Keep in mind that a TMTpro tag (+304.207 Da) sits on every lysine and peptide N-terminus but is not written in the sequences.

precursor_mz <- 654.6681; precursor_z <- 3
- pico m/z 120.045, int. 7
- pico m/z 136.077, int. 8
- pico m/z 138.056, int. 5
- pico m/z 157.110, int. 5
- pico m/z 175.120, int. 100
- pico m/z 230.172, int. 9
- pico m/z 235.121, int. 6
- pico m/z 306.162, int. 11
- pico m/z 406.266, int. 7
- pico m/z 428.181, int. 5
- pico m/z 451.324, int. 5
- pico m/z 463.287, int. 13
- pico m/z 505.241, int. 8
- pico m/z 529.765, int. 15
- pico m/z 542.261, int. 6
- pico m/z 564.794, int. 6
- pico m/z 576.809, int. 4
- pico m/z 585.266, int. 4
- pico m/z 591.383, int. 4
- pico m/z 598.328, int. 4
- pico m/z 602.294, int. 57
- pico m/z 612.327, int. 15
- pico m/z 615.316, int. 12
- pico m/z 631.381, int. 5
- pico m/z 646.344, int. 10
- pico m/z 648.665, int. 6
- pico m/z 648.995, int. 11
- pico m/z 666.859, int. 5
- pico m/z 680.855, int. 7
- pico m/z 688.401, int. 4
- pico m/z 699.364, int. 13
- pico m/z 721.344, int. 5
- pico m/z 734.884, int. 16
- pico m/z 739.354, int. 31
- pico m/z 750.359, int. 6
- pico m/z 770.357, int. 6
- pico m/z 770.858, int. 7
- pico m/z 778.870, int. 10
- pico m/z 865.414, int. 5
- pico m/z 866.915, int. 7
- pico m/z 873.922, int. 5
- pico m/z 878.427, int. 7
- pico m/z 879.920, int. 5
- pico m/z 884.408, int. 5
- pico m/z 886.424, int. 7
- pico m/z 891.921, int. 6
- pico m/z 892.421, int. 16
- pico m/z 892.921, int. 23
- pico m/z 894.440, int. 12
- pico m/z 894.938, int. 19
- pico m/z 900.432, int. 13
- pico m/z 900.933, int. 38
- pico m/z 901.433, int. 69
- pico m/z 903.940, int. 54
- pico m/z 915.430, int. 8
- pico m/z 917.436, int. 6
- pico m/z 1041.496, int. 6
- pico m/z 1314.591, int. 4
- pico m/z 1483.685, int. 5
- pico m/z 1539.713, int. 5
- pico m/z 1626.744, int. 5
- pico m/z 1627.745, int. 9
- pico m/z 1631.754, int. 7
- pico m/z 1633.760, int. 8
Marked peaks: 175.120: y1+ | 602.294: y6+ | 739.354: y7+ | 894.938: b15++ iso1 | 529.765: y9++ | 612.327: b9++ | 463.287: b2+ | 894.440: b15++ | 648.995: prec-NH3+++ | 778.870: y15++ | 136.077: Y immonium | 505.241: y5+ | 680.855: b10++ | 406.266: b1+ | 878.427: y8-NH3+ | 770.858: y15-NH3++ iso1 | 1041.496: y9-NH3+ | 235.121: internal HP | 750.359: y14++ | 648.665: prec-H2O+++ | 770.357: y15-NH3++ | 157.110: y1-H2O+ | 631.381: b4+ | 428.181: internal PGASD | 721.344: y7-H2O+ | 1539.713: y15-NH3+ | 688.401: b5+ | 585.266: y6-NH3+ | 1314.591: y12-NH3+
Likeliest peptide: TGPAGSEYRHPGASDR
Confidence: very strong
Modified residues: only the fixed ones; Formula: C76[13C]7H129N25[15N]2O28; Calculated mass: 1960.9676 Da; Precursor error: +7.6 ppm; Share of listed intensity explained: 49%; Bonds covered: 9 of 15; Protein: Pleiotropic regulator 1 (Plrg1, Q922V4); Residues: 141-156; Taxon: Mus musculus; Precursor neutral mass: 1960.982 Da; Order not fixed by the main ion series: P3-A4, S6-E7, Y8-R9, G12-D15

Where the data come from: Source organism: Mus musculus. The study examines how protein solubility changes in mouse neocortex during aging, profiling the insoluble proteome (insolubilome) as a readout of proteostasis. Neocortex tissue fractions from mice of different ages were labelled with 18-plex TMT, pooled and fractionated, so every run contains all conditions. Sample conditions: run type: fraction series; material: neocortex; fraction: basic pH fraction 42. The sample was digested using trypsin. Fragmentation by HCD; spectra measured on Orbitrap Exploris 480.